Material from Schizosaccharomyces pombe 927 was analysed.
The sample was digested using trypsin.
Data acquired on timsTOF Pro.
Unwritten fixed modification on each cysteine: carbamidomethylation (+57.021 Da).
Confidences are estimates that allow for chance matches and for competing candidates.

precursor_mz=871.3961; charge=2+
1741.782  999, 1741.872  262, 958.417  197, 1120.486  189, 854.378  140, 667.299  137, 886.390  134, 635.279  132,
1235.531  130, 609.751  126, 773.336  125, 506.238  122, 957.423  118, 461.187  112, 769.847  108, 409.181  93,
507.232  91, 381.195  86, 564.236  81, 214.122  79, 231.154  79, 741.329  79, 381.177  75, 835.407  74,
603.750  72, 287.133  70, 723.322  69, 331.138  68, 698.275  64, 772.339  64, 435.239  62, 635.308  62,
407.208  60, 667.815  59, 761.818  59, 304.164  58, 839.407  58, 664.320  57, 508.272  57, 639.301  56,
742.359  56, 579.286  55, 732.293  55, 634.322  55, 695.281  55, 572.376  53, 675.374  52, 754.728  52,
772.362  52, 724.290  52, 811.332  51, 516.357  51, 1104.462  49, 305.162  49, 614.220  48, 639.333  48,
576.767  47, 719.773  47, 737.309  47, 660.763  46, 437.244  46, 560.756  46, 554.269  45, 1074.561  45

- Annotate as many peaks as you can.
  506.238 [y4]; 635.279 [y5 +E]; 772.339 [y6 +H]; 886.390 [y7 +N]; 957.423 [y8 +A]; 1120.486 [y9 +Y]; 560.756 [y9²⁺]; 667.299 [y11²⁺ +VN]; 409.181 [b4]; 1741.782 [p]

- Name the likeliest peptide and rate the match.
  GFGFVNYANHECAQK
Confidence: firm, 99%

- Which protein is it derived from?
  Polyadenylate-binding protein, cytoplasmic and nuclear (pab1, P31209), residues 302 to 316.

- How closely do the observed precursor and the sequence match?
  Theoretical m/z 871.3912; mass error +5.6 ppm.

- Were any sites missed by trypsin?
  Count: 0.

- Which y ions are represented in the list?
  y4, y5, y6, y7, y8, y9 and y11.